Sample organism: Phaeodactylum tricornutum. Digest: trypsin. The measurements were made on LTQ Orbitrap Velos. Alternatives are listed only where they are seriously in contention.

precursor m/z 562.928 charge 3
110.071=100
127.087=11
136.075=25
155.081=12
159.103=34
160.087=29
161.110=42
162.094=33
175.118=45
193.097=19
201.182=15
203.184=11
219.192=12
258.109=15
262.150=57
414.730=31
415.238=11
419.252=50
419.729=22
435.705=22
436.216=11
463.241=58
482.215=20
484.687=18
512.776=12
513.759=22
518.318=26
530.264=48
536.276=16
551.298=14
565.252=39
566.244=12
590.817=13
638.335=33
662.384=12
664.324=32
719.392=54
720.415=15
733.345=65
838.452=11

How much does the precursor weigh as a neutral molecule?
1685.762 Da, calculated as (m/z − 1.00728) × 3.

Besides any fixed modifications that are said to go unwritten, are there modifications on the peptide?
Yes (an iTRAQ 8-plex tag on the N-terminus and phosphorylation on S7).

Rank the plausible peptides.
(itraq8)-NVSGGHS(ph)VSSESR, probability 99%

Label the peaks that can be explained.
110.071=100 [imm H]
127.087=11 [n/a]
136.075=25 [n/a]
155.081=12 [n/a]
159.103=34 [n/a]
160.087=29 [n/a]
161.110=42 [n/a]
162.094=33 [n/a]
175.118=45 [y1+]
193.097=19 [n/a]
201.182=15 [n/a]
203.184=11 [n/a]
219.192=12 [n/a]
258.109=15 [n/a]
262.150=57 [y2+]
414.730=31 [n/a]
415.238=11 [n/a]
419.252=50 [b1+]
419.729=22 [b6-H2O++]
435.705=22 [y8-H3PO4++]
436.216=11 [n/a]
463.241=58 [b7-H3PO4++]
482.215=20 [n/a]
484.687=18 [y8++]
512.776=12 [b8-H3PO4++]
513.759=22 [n/a]
518.318=26 [b2+]
530.264=48 [precursor-H3PO4+++]
536.276=16 [n/a]
551.298=14 [n/a]
565.252=39 [y5+]
566.244=12 [n/a]
590.817=13 [n/a]
638.335=33 [n/a]
662.384=12 [b4+]
664.324=32 [y6+]
719.392=54 [b5+]
720.415=15 [n/a]
733.345=65 [y7-H3PO4+]
838.452=11 [b6-H2O+]

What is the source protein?
Exocyst complex component Sec8 (PTTT1_LOCUS11858, A0A8J9SYZ9), residues 227 to 239.

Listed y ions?
y1, y2, y5, y6 and y8.

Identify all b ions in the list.
b1, b2, b4 and b5.